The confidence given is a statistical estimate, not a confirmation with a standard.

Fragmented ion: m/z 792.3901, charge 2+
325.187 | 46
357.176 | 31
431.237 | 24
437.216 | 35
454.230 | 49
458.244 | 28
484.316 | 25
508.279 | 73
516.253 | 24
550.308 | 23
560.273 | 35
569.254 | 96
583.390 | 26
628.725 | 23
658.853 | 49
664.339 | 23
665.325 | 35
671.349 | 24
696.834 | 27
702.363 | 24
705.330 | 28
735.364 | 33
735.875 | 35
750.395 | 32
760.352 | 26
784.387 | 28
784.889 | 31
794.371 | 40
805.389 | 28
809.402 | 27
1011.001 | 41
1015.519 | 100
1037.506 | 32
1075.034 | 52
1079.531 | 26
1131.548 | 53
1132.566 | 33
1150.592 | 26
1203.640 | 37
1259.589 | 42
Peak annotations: 1015.52 (y9) | 569.25 (b5) | 454.23 (b4) | 325.19 (b3) | 1259.59 (y11) | 735.36 (y13²⁺)
ID: NPLEDPVTGDYVHK
Certainty: low

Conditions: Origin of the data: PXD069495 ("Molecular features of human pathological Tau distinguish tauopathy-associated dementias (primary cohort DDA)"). Derived from Homo sapiens. Recorded for this sample: material: cerebral cortex; clinical group: chronic traumatic encephalopathy; extract: sarkosyl-insoluble fraction. Digest: trypsin. Run on timsTOF Pro.